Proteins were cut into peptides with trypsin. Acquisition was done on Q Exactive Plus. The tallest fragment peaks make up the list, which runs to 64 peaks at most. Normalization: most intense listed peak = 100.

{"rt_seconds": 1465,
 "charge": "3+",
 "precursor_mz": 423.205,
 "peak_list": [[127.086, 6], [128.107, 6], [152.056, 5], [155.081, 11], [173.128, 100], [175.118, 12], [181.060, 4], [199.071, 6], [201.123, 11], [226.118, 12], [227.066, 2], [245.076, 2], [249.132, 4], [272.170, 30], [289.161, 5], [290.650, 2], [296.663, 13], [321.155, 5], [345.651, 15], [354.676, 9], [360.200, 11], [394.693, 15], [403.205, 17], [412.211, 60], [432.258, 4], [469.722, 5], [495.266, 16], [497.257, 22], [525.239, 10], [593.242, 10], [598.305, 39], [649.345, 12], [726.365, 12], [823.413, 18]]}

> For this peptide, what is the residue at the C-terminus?
The residue is arginine (R).

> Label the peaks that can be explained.
y1 +R 175.12
y2 +N 289.16
y3 +A 360.20
y4 +H 497.26
y4 2+ 249.13
y5 +T 598.31
y6 +Q 726.37
y7 +P 823.41
y7 2+ 412.21
y8 2+ +D 469.72
b2 +SL 201.12
y5-H2O 2+ 290.65
y6-H2O 2+ 354.68
y7-H2O 2+ 403.21
y9-H2O 2+ 525.24
a2 173.13
internal PQ 226.12
internal ED-H2O 227.07
internal ED 245.08

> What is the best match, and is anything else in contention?
SLEDPQTHANR [99%]

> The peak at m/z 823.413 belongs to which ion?
The ion observed at m/z 823.413 is y7. It represents the last 7 residues (PQTHANR), charge 1+.

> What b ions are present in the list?
b2.